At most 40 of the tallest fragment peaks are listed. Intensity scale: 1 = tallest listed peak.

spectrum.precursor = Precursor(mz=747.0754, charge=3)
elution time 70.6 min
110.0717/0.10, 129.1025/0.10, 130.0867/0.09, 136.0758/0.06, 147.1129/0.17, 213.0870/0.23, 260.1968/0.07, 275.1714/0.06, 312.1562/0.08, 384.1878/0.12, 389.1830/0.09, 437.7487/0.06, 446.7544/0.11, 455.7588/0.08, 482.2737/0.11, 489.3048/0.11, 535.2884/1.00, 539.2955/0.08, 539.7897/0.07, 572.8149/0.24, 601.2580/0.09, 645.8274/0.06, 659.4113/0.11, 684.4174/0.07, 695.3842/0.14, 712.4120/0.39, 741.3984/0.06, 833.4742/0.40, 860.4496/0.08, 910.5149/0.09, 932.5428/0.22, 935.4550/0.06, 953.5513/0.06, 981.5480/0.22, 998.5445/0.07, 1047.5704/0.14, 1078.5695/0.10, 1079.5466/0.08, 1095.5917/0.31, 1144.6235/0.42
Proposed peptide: QQRVSLPTANPDVSSGITQIK [almost certain, 99%]
Modified residues: none
Calculated mass: 2238.1968 Da
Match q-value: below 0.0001
Stretches of unproven order: Q1-L6, P7-T8, G16-I17, T18-Q19
Identified fragments:
129.1025 → y1-H2O
130.0867 → y1-NH3
147.1129 → y1
213.0870 → internal-PD
260.1968 → y2
312.1562 → internal-PDV
384.1878 → internal-PTAN
446.7544 → b8-H2O²⁺
455.7588 → b8²⁺
482.2737 → b9-H2O²⁺
489.3048 → y4
539.2955 → b10-H2O²⁺
539.7897 → b10-NH3²⁺
572.8149 → y11²⁺
645.8274 → b12-NH3²⁺
659.4113 → y6
684.4174 → a6
695.3842 → b6-NH3
712.4120 → b6
741.3984 → precursor-NH3³⁺
833.4742 → y8
910.5149 → b8
932.5428 → y9
953.5513 → a9
981.5480 → b9
1047.5704 → y10
1078.5695 → b10-NH3
1095.5917 → b10
1144.6235 → y11

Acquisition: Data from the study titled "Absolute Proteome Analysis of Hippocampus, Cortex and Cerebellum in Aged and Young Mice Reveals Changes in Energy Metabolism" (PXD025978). Derived from Mus musculus. Experimental condition: strain: C57BL/10J; extract: SDS lysate, MED FASP LysC and trypsin digest. Digested with trypsin. The instrument was Q Exactive HF, and the fragmentation method was HCD.